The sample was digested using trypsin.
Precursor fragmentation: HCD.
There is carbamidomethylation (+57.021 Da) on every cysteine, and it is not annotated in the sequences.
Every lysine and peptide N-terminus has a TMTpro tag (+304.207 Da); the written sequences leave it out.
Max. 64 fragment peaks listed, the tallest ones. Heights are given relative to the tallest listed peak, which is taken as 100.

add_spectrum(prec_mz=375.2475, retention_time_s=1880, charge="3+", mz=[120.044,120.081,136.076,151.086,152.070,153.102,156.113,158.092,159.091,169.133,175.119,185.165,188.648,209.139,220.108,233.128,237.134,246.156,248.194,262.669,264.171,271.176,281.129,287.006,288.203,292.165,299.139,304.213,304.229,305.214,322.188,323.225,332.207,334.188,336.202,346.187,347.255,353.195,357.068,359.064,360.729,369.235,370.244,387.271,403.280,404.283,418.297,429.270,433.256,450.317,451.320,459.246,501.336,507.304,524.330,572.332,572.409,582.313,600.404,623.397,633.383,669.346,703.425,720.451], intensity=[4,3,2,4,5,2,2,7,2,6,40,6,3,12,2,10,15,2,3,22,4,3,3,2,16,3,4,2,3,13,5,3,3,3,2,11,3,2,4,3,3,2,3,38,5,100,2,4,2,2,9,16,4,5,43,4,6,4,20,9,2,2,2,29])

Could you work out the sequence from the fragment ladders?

The precursor ion (m/z 375.2475, charge 3+) has a neutral mass of 1122.721 Da.

y series, C-terminal residue first, counted from water plus a proton (19.018):
y1 175.119: +156.101 = R
y2 288.203: +113.084 = L/I
y3 387.271: +99.068 = V
y4 524.330: +137.059 = H
y5 623.397: +99.067 = V
y6 720.451: +97.054 = P
End of the y ladder to MH+: 403.28 = V with the terminal +304.21

From the N-terminus, the b series, with one proton (1.007) as its origin:
b1 404.283: +403.276 = V with the terminal +304.21
b2 501.336: +97.053 = P
b3 600.404: +99.068 = V

VPVHVIR is the matched peptide, and its calculated mass is 1122.720 Da. These steps cannot tell L from I.

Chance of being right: 0.99
Interpreted peaks:
158.092 y1-17
175.119 y1
209.139 int. VH-28
237.134 int. VH
262.669 y4^2
271.176 y2-17
288.203 y2
305.214 whole tag
334.188 int. PVH
336.202 int. VHV
360.729 y6^2
369.235 b4^2
370.244 y3-17
387.271 y3
404.283 b1
433.256 int. PVHV
501.336 b2
507.304 y4-17
524.330 y4
572.409 a3
600.404 b3
623.397 y5
703.425 y6-17
720.451 y6